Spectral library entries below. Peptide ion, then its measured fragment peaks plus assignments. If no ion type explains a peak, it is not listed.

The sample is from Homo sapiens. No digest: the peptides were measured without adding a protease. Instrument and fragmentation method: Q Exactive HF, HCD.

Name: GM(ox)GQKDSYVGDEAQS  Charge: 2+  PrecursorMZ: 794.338
136.075; 15.0 (imm Y)
173.056; 30.7 (int(GD))
183.077; 25.3 (int(EA-18))
200.104; 52.3 (int(AQ))
201.087; 27.1 (int(EA))
205.065; 23.0 (b2)
216.098; 79.4 (y2-18)
217.082; 100.0 (y2-17)
234.109; 71.2 (y2)
245.077; 23.6 (int(DE))
272.124; 15.4 (int(VGD))
287.135; 12.9 (y3-18)
288.119; 19.9 (y3-17)
302.099; 28.8 (int(GDE))
373.136; 29.1 (int(GDEA))
401.167; 14.7 (int(VGDE))
491.719; 18.6 (b9^2)
577.743; 20.7 (b11^2)
606.245; 12.8 (y6)
633.263; 14.9 (b6)
720.292; 12.8 (b7)
883.363; 44.0 (b8)
918.427; 25.2 (b9-64)
982.433; 42.9 (b9)
1154.477; 16.3 (b11)
1354.555; 24.5 (b13)
Confidence: 99%

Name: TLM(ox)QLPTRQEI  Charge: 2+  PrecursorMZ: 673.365
101.071; 5.9 (imm Q)
102.056; 4.8 (imm E)
132.102; 7.5 (y1)
187.144; 33.3 (a2)
197.129; 5.2 (b2-18)
215.140; 14.1 (b2)
243.134; 6.7 (y2-18)
276.102; 30.1 (int(M(ox)Q))
362.175; 10.3 (b3)
389.185; 16.0 (int(LM(ox)Q))
472.222; 4.3 (b4-18)
490.235; 12.4 (b4)
539.320; 3.6 (b5-64)
575.323; 3.2 (a5)
603.319; 7.3 (b5)
612.313; 6.4 (int(PTRQE))
725.395; 5.0 (y6-18)
726.380; 4.5 (y6-17)
743.406; 100.0 (y6)
856.490; 13.8 (y7)
967.522; 4.5 (y8-17)
984.549; 19.0 (y8)
1067.583; 6.0 (y9-64)
1131.587; 10.0 (y9)
Confidence: 99%